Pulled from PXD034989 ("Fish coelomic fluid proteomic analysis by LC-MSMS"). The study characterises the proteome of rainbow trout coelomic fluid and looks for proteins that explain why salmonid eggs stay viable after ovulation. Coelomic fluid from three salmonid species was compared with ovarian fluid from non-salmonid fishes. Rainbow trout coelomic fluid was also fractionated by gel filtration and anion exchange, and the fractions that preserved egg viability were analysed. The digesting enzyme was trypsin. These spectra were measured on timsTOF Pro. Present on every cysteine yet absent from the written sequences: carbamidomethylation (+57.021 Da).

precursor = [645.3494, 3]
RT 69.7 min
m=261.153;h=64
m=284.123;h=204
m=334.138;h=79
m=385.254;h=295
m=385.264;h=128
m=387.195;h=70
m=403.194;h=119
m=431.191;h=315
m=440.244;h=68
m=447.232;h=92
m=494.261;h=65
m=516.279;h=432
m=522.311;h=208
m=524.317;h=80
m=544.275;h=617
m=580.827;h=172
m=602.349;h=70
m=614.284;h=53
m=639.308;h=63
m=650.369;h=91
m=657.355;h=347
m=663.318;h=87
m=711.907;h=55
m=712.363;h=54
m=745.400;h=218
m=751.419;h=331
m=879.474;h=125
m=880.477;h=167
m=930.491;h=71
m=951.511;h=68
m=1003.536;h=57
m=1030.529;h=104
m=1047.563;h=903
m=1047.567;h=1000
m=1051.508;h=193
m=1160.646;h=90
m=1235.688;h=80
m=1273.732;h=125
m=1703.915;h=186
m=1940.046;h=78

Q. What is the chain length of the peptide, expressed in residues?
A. It contains 17 residues.

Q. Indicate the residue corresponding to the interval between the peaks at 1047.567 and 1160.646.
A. The residue matching the gap of 113.079 is leucine or isoleucine (L/I), residue mass 113.084.

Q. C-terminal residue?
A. The residue is arginine (R).

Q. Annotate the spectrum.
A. 284.123 [PAD internal] | 334.138 [ADF internal] | 385.254 [y3] | 431.191 [PADF internal] | 440.244 [y7^2] | 522.311 [y4] | 544.275 [PADFL internal] | 580.827 [y10^2] | 650.369 [y5] | 657.355 [PADFLI internal] | 663.318 [PAQTQH internal] | 751.419 [y6] | 879.474 [y7] | 1030.529 [y9-NH3] | 1047.567 [y9] | 1160.646 [y10] | 1273.732 [y11] | 1703.915 [y15]

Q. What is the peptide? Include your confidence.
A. MVPADFLIPAQTQHPIR (confidence 0.99)

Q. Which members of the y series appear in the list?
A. y3, y4, y5, y6, y7, y9, y10, y11 and y15.

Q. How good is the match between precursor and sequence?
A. The error is +1.0 ppm relative to the theoretical m/z of 645.3487.